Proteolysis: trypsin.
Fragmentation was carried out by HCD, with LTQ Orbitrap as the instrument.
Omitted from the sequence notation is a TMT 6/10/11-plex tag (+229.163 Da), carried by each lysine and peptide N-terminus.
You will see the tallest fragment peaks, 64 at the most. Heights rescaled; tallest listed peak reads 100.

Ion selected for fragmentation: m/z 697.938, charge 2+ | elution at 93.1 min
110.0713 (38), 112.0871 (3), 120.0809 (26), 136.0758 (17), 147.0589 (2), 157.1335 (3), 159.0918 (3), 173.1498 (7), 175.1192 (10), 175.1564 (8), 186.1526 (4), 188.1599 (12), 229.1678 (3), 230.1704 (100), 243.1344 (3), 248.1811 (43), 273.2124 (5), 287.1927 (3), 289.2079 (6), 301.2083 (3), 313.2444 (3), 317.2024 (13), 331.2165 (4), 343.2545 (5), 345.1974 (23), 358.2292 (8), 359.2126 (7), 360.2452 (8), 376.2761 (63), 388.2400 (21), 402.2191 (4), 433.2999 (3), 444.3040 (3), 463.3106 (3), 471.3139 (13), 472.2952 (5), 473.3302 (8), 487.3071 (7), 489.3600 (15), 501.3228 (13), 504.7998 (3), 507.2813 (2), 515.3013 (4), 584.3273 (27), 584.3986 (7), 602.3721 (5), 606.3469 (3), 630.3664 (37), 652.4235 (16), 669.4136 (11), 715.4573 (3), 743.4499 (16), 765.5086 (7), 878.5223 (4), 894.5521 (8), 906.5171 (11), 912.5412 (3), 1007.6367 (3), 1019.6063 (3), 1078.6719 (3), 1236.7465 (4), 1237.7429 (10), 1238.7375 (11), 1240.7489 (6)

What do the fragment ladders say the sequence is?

From precursor m/z 697.938 and charge 2+, the neutral mass comes to 1393.861 Da.

y series | from C-terminus | start H2O + H+ (19.018):
y1 376.2761: +357.2583 = K(+229.16)
y2 489.3600: +113.0839 = L/I
y3 652.4235: +163.0635 = Y
y4 765.5086: +113.0851 = L/I
y5 894.5521: +129.0435 = E
y6 1007.6367: +113.0846 = L/I
y7 1078.6719: +71.0352 = A
The last y ion falls 316.20 short of MH+, which corresponds to S with the terminal +229.16

b series, N-terminal residue first, counted from a proton (1.007):
b1 317.2024: +316.1951 = S with the terminal +229.16
b2 388.2400: +71.0376 = A
b3 501.3228: +113.0828 = L/I
b4 630.3664: +129.0436 = E
b5 743.4499: +113.0835 = L/I
b6 906.5171: +163.0672 = Y
b7 1019.6063: +113.0892 = L/I
From the end of the b ladder to the whole peptide (MH+, less water): 357.25 = K(+229.16)

Answer: the peptide is SAIEIYLK, with calculated mass 1393.859 Da. Telling L from I takes more than these masses.

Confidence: 0.99
Assignments: imm Y = 136.08 | whole tag = 230.17 | a1 = 289.21 | b1 = 317.20 | a2 = 360.25 | y1 = 376.28 | b2 = 388.24 | a3 = 473.33 | y2 = 489.36 | b3 = 501.32 | a4 = 602.37 | b4 = 630.37 | y3 = 652.42 | a5 = 715.46 | b5 = 743.45 | y4 = 765.51 | a6 = 878.52 | y5 = 894.55 | b6 = 906.52 | y6 = 1007.64 | b7 = 1019.61 | y7 = 1078.67